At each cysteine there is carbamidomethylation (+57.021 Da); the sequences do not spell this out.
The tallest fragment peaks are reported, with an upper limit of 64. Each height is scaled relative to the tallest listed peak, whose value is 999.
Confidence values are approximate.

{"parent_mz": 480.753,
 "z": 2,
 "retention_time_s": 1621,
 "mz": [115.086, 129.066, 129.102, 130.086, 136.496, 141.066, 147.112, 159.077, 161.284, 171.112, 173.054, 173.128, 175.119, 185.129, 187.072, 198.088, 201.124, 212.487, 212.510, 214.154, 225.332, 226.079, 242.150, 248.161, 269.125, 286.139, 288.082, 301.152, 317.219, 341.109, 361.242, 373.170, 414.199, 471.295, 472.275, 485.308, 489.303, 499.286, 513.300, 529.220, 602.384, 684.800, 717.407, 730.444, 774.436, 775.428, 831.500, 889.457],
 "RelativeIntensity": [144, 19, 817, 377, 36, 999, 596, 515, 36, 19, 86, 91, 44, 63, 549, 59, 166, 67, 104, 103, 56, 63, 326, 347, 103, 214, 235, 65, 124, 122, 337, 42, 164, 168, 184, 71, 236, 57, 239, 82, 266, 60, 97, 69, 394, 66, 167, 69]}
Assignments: y1 (147.112); y2 (248.161); y3 (361.242); y4 (489.303); y5 (602.384); y6 (717.407); y7 (774.436); y8 (889.457); b2 (187.072); y1-H2O (129.102); y1-NH3 (130.086); y4-H2O (471.295); y4-NH3 (472.275); b3-H2O (226.079); b4-H2O (341.109); a2 (159.077); internal-DG (173.054); internal-IQ-CO (214.154); internal-IQ (242.150); internal-GDI (286.139); internal-DGD (288.082); internal-GDIQ (414.199)
Plausible peptides:
1. ADGDIQITK	very high
Modifications: none
Monoisotopic mass: 959.4924 Da
Intensity explained: 67%
Bonds covered: 8 of 8
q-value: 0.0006
Observed mass: 959.491 Da
Stretches of unproven order: none

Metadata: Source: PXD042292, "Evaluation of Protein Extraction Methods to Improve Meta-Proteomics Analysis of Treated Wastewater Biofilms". The study compares protein extraction methods for metaproteomics of reclaimed water biofilms. Six methods (B-PER, RIPA, PreOmics, SDS, AllPrep, Urea) were tested on a mixed culture of four bacteria, and the best four were then applied to non-chlorinated and chlorinated treated wastewater effluent biofilms. Cleaved with trypsin. Spectrometer: Q Exactive HF.